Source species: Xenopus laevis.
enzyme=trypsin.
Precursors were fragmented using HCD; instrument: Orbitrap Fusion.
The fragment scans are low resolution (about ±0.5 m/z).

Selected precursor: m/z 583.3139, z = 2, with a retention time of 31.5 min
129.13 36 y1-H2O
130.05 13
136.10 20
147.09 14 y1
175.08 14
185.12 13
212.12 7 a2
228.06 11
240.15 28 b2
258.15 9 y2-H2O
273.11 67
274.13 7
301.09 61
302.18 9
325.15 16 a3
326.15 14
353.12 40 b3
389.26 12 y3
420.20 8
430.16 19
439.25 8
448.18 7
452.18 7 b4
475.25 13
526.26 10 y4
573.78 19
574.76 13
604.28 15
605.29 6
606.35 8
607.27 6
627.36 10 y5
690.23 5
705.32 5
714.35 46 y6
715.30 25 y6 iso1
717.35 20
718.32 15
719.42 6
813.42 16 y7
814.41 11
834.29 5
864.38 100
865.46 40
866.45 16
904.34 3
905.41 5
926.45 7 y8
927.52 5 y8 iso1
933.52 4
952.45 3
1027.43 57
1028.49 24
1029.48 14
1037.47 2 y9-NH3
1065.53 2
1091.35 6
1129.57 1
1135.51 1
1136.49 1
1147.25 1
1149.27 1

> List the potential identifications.
[Gln->pyro-Glu]-QQLVSTHLEK (near certain)

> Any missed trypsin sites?
No, none.

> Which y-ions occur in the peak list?
y1, y3, y4, y5, y6, y7 and y8.